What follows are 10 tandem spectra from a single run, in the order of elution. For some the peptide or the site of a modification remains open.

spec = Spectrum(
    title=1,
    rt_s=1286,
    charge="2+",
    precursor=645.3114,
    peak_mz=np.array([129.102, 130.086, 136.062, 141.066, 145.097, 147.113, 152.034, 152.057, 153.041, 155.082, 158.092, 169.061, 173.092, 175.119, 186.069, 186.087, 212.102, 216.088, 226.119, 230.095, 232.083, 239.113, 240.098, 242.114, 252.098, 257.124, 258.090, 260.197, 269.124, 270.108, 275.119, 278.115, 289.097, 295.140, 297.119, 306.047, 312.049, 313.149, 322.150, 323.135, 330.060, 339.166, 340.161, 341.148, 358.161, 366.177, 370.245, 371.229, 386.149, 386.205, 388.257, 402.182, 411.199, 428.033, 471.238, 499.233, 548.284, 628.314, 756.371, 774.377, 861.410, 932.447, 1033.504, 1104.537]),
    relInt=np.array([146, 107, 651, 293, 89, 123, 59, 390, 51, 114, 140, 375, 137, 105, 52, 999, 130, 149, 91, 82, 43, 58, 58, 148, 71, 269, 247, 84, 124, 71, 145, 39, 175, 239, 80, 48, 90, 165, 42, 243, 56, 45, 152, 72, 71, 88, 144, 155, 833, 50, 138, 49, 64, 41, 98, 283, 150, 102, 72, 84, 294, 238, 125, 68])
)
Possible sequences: {"ANATASEPC[+57.0215]QIK": "secure"}
Precursor mass error: +0.1 ppm
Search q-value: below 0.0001
Taxon: Proteus mirabilis
Measured neutral mass: 1288.608 Da
Ions assigned:
m/z 129.102: y1-H2O
m/z 130.086: y1-NH3
m/z 147.113: y1
m/z 158.092: a2
m/z 169.061: b2-NH3
m/z 186.087: b2
m/z 239.113: b3-H2O
m/z 240.098: b3-NH3
m/z 257.124: b3
m/z 260.197: y2
m/z 340.161: b4-H2O
m/z 341.148: b4-NH3
m/z 370.245: y3-H2O
m/z 371.229: y3-NH3
m/z 386.149: int(PC[+57.0215]Q)
m/z 388.257: y3
m/z 402.182: int(C[+57.0215]QI)
m/z 411.199: b5-H2O
m/z 499.233: int(PC[+57.0215]QI)
m/z 548.284: y4
m/z 628.314: y5-NH3
m/z 756.371: y6-H2O
m/z 774.377: y6
m/z 861.410: y7
m/z 932.447: y8
m/z 1033.504: y9
m/z 1104.537: y10

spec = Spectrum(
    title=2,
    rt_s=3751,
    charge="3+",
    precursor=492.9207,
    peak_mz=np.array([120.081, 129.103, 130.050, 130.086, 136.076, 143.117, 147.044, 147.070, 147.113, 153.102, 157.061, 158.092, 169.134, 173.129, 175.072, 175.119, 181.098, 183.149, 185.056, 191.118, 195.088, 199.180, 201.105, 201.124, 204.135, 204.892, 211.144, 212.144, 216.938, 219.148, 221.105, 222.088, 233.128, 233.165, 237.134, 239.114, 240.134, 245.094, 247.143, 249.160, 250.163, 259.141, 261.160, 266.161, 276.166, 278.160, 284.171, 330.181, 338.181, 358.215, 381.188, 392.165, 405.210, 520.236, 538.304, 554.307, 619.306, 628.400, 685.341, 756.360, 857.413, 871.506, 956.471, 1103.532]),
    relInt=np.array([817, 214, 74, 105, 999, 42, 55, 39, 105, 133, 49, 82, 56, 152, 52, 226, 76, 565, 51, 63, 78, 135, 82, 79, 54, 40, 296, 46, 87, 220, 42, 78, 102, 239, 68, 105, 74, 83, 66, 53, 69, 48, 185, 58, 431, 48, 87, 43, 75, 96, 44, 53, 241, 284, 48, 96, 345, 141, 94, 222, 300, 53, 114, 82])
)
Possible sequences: {"YPLFVTHVDETR": "secure"}
Precursor mass error: -0.4 ppm
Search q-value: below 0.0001
Taxon: Proteus mirabilis
Measured neutral mass: 1475.740 Da
Ions assigned:
m/z 120.081: imm. F
m/z 136.076: imm. Y
m/z 158.092: y1-NH3
m/z 173.129: int(VT-CO)
m/z 175.119: y1
m/z 183.149: int(PL-CO)
m/z 201.124: int(VT)
m/z 211.144: int(PL)
m/z 219.148: int(FV-CO)
m/z 221.105: int(TH-H2O)
m/z 233.128: a2
m/z 233.165: int(LF-CO)
m/z 237.134: int(HV)
m/z 239.114: int(TH)
m/z 247.143: int(FV)
m/z 259.141: y2-NH3
m/z 261.160: int(LF)
m/z 276.166: y2
m/z 338.181: int(VTH)
m/z 358.215: int(PLF)
m/z 405.210: y3
m/z 520.236: y4
m/z 619.306: y5
m/z 756.360: y6
m/z 857.413: y7
m/z 956.471: y8

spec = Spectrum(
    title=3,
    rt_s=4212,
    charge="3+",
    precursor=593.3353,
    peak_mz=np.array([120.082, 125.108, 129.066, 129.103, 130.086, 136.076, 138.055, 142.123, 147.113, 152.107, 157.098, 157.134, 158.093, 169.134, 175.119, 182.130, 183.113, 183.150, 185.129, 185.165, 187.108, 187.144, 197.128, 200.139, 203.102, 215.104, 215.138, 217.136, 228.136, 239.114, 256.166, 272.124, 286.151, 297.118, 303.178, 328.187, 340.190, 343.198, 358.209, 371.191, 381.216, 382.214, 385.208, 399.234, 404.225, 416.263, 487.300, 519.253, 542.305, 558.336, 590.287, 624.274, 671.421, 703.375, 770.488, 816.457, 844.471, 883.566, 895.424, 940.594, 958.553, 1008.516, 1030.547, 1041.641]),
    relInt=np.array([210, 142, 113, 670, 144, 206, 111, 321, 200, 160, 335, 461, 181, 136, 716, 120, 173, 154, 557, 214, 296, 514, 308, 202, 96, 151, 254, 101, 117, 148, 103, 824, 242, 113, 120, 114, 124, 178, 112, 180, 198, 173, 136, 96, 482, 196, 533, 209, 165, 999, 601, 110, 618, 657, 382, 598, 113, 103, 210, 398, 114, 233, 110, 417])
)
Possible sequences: {"LTEQGAHTGIVIAALQR": "secure"}
Precursor mass error: -0.3 ppm
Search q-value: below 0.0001
Taxon: Proteus mirabilis
Measured neutral mass: 1776.984 Da
Ions assigned:
m/z 158.093: y1-NH3
m/z 175.119: y1
m/z 187.144: a2
m/z 197.128: b2-H2O
m/z 215.138: b2
m/z 256.166: int(IAA)
m/z 286.151: y2-NH3
m/z 303.178: y2
m/z 399.234: y3-NH3
m/z 416.263: y3
m/z 487.300: y4
m/z 558.336: y5
m/z 671.421: y6
m/z 770.488: y7
m/z 883.566: y8
m/z 895.424: b9
m/z 940.594: y9
m/z 1008.516: b10
m/z 1041.641: y10
Likely interfering peptide: GVDVLIADTAGR, charge 2, m/z 593.83; its peaks: b2 157.098, b3 272.124, b4 371.191, y4 404.225, y5 519.253, y6 590.287, y7 703.375, y8 816.457, y10 1030.547

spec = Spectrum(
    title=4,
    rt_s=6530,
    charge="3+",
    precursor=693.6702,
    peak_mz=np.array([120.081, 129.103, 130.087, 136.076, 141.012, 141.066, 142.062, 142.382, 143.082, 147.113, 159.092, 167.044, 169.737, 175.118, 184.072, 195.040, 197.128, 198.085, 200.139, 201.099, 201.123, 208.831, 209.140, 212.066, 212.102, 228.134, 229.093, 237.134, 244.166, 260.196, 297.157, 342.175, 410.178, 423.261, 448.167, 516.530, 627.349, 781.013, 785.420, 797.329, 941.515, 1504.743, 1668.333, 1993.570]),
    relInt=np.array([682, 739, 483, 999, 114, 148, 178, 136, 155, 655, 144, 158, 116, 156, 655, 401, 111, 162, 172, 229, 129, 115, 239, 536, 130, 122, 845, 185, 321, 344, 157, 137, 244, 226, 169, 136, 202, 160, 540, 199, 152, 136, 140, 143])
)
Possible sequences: {"NNLGENHMDIGVGTGFYLK": "probable"}
Precursor mass error: -0.2 ppm
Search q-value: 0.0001
Taxon: Proteus mirabilis
Measured neutral mass: 2077.989 Da
Ions assigned:
m/z 120.081: imm. F
m/z 129.103: y1-H2O
m/z 130.087: y1-NH3
m/z 136.076: imm. Y
m/z 147.113: y1
m/z 200.139: int(NL-CO)
m/z 201.099: a2
m/z 212.066: b2-NH3
m/z 228.134: int(NL)
m/z 229.093: b2
m/z 260.196: y2
m/z 342.175: b3
m/z 423.261: y3
m/z 627.349: y5
m/z 785.420: y7
m/z 941.515: y9

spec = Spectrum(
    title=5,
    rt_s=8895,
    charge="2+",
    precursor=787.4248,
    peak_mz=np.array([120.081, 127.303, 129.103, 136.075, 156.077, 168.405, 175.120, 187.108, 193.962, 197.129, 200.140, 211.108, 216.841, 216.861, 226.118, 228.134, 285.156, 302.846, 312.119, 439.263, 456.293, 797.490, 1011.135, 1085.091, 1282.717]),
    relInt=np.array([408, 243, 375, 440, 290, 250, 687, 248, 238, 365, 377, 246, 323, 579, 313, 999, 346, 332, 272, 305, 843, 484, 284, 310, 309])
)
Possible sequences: {"NLGLM[+15.9949]TMELVPALR": "favoured", "NLGLMTM[+15.9949]ELVPALR": "outside chance"}
Taxon: Proteus mirabilis
Measured neutral mass: 1572.835 Da
Ions assigned, taking the likeliest candidate:
m/z 175.120: y1
m/z 197.129: int(VP)
m/z 200.140: a2
m/z 211.108: b2-NH3
m/z 228.134: b2
m/z 285.156: b3
m/z 439.263: y4-NH3
m/z 456.293: y4
m/z 797.490: y7
m/z 1282.717: y12-CH4SO

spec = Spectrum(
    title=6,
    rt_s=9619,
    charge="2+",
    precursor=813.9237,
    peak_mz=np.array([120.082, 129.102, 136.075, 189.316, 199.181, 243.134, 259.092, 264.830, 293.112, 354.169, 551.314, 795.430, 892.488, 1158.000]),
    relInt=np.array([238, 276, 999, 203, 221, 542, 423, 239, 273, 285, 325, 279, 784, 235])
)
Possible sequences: {"YEESLLPPFFGSLK": "probable"}
Precursor mass error: -0.8 ppm
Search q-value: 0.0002
Taxon: Proteus mirabilis
Measured neutral mass: 1625.833 Da
Ions assigned:
m/z 120.082: imm. F
m/z 129.102: y1-H2O
m/z 136.075: imm. Y
m/z 259.092: int(EE)
m/z 293.112: b2
m/z 551.314: y5
m/z 795.430: y7
m/z 892.488: y8

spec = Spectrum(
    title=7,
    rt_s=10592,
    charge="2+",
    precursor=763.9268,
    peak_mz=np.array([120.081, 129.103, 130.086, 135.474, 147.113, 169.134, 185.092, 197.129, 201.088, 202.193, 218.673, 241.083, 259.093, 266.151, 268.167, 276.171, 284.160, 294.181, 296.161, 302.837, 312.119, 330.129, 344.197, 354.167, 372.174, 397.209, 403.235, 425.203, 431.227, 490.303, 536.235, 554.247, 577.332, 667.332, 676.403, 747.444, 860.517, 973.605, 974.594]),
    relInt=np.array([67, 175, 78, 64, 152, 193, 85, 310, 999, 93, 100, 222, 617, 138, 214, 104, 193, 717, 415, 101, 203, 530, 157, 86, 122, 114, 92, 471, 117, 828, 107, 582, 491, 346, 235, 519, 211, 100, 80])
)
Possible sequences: {"[-17.0265]-QLAEELLAVSPVFK": "secure"}
Precursor mass error: -0.1 ppm
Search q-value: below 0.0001
Taxon: Proteus mirabilis
Measured neutral mass: 1525.839 Da
Ions assigned:
m/z 120.081: imm. F
m/z 129.103: y1-H2O
m/z 130.086: y1-NH3
m/z 147.113: y1
m/z 185.092: int(SP)
m/z 197.129: a2
m/z 201.088: int(AE)
m/z 241.083: int(EE-H2O)
m/z 259.093: int(EE)
m/z 266.151: int(VSP-H2O)
m/z 268.167: a3
m/z 276.171: y2-H2O
m/z 284.160: int(VSP)
m/z 294.181: y2
m/z 296.161: b3
m/z 312.119: int(AEE-H2O)
m/z 330.129: int(AEE)
m/z 344.197: int(PVF)
m/z 354.167: int(EEL-H2O)
m/z 372.174: int(EEL)
m/z 397.209: a4
m/z 425.203: b4
m/z 431.227: int(SPVF)
m/z 490.303: y4
m/z 536.235: b5-H2O
m/z 554.247: b5
m/z 577.332: y5
m/z 667.332: b6
m/z 676.403: y6
m/z 747.444: y7
m/z 860.517: y8
m/z 973.605: y9

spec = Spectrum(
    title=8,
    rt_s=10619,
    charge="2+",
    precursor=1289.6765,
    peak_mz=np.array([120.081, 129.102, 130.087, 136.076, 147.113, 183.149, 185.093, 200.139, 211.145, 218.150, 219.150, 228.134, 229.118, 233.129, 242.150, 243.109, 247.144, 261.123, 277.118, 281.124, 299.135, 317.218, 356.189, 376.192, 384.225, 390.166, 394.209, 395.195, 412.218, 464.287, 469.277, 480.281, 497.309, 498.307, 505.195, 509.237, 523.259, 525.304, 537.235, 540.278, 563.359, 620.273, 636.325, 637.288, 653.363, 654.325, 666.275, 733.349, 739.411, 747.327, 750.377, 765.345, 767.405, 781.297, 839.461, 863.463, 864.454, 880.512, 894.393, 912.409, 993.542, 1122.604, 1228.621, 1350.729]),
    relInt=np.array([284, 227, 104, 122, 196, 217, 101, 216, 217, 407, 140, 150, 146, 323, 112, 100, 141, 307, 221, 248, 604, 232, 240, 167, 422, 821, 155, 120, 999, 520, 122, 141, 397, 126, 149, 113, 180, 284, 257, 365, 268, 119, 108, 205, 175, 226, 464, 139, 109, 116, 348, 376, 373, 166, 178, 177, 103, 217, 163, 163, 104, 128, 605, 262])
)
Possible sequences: {"IPSNIQNLLELDPYEFEVFVAK": "secure"}
Precursor mass error: +0.7 ppm
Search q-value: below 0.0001
Taxon: Proteus mirabilis
Measured neutral mass: 2577.338 Da
Ions assigned:
m/z 120.081: imm. F
m/z 129.102: y1-H2O
m/z 130.087: y1-NH3
m/z 136.076: imm. Y
m/z 147.113: y1
m/z 183.149: a2
m/z 185.093: int(PS)
m/z 200.139: y2-H2O
m/z 211.145: b2
m/z 218.150: y2
m/z 219.150: int(VF-CO)
m/z 228.134: int(NI)
m/z 229.118: int(LD)
m/z 233.129: int(PY-CO)
m/z 242.150: int(IQ)
m/z 243.109: int(QN)
m/z 247.144: int(VF)
m/z 261.123: int(PY)
m/z 277.118: int(EF)
m/z 281.124: int(PSN-H2O)
m/z 299.135: int(PSN)
m/z 317.218: y3
m/z 384.225: a4
m/z 390.166: int(PYE)
m/z 394.209: b4-H2O
m/z 395.195: b4-NH3
m/z 412.218: b4
m/z 464.287: y4
m/z 469.277: int(IQNL)
m/z 497.309: a5
m/z 505.195: int(DPYE)
m/z 523.259: int(FEVF)
m/z 525.304: b5
m/z 537.235: int(PYEF)
m/z 540.278: int(PSNIQ)
m/z 563.359: y5
m/z 653.363: b6
m/z 654.325: int(PSNIQN)
m/z 666.275: int(PYEFE)
m/z 739.411: a7
m/z 750.377: b7-NH3
m/z 765.345: int(PYEFEV)
m/z 767.405: b7
m/z 839.461: y7
m/z 863.463: b8-NH3
m/z 1122.604: b10
m/z 1228.621: y10
m/z 1350.729: b12

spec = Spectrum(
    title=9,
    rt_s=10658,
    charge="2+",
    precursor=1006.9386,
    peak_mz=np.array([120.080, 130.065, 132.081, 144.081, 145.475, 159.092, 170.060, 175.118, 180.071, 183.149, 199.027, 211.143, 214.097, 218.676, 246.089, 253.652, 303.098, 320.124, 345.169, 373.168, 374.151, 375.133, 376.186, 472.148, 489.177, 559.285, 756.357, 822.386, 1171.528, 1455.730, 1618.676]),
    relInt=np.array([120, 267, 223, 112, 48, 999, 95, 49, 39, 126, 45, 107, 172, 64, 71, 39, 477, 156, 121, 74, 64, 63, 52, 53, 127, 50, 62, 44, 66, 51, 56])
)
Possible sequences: {"NMQDVQTSELFDVWWD": "probable"}
Precursor mass error: +0.2 ppm
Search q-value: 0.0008
Taxon: Proteus mirabilis
Measured neutral mass: 2011.863 Da
Ions assigned:
m/z 120.080: imm. F
m/z 159.092: imm. W
m/z 246.089: b2
m/z 320.124: y2
m/z 374.151: b3
m/z 375.133: int(MQD)
m/z 376.186: int(LFD)
m/z 472.148: b4-NH3
m/z 489.177: b4

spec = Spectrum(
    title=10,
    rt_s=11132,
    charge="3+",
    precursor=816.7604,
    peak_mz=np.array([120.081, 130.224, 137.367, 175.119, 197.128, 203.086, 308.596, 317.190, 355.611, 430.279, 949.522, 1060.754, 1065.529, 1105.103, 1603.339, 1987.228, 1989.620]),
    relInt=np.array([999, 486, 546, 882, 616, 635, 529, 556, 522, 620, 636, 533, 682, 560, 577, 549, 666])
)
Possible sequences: {"MALEDVLIVTAEVDENLYLAAR": "uncertain"}
Measured neutral mass: 2447.259 Da
Ions assigned:
m/z 175.119: y1
m/z 203.086: b2
m/z 317.190: y3
m/z 430.279: y4
m/z 949.522: y8

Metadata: The study covers Candida albicans and Proteus mirabilis HI4320. The sample: strain: HI4320; medium: KBM cell culture medium; treatment: none (unconditioned medium); time: 5 h. Digestion protease: trypsin. Which instrument? Q Exactive HF.